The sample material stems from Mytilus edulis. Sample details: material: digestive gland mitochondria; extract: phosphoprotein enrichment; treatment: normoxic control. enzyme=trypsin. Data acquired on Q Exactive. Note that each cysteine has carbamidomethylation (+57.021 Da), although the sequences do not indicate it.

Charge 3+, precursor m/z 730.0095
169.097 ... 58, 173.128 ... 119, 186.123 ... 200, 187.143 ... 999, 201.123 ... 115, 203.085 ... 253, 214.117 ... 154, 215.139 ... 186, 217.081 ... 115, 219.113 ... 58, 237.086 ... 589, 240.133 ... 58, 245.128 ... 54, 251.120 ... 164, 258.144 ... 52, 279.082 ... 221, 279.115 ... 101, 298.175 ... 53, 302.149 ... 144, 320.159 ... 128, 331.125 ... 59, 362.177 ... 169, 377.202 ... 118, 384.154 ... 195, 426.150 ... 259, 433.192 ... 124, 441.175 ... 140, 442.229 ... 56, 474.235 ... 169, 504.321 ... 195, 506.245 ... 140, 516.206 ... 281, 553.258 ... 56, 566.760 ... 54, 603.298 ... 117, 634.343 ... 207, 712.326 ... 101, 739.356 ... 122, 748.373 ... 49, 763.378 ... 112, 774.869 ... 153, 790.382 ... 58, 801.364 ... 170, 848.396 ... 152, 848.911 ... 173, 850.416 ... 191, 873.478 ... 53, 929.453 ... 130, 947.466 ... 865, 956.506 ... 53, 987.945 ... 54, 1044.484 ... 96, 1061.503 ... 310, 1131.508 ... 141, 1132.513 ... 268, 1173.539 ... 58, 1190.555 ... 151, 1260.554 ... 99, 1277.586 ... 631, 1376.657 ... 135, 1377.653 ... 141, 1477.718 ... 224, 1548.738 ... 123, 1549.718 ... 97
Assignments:
| m/z | ion |
|---|---|
| 187.143 | a2 |
| 947.466 | y8 |
| 1277.586 | y11 |
| 1061.503 | y9 |
| 426.150 | internal M[Oxidation]MF |
| 1477.718 | y13 |
| 279.082 | internal M[Oxidation]M |
| 634.343 | y5 |
| 850.416 | y7 |
| 215.139 | b2 |
| 362.177 | b3 |
| 474.235 | y8^2 |
| 251.120 | internal MF-CO |
| 774.869 | y14^2 |
| 848.396 | y15^2 |
| 1190.555 | y10 |
| 302.149 | internal FAT-H2O |
| 1377.653 | y12 isotope |
| 506.245 | y4 |
| 1376.657 | y12 |
| 929.453 | y8-H2O |
| 320.159 | internal FAT |
| 1548.738 | y14 |
| 739.356 | y13^2 |
| 173.128 | internal TV-CO |
| 377.202 | y3 |
| 217.081 | internal SE |
| 201.123 | internal TV |
| 763.378 | y6 |
| 279.115 | internal MF |
| 1260.554 | y11-NH3 |
| 1044.484 | y9-NH3 |
| 331.125 | internal SEN |
| 219.113 | internal FA |
| 1173.539 | y10-NH3 |
| 442.229 | internal PSEK |
| 298.175 | b3-CH4SO |
| 258.144 | y2-H2O |
| 748.373 | b7-CH4SO |
Proposed sequence: TLM[Oxidation]MFATVSENPSEKETEK - very likely; or TLMM[Oxidation]FATVSENPSEKETEK - long shot
Localization is not certain.
PTMs: oxidation on M3; Mass error: -0.4 ppm; Matched intensity: 67%; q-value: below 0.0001; Residues whose order the peaks leave open: T1-L2, T17-K19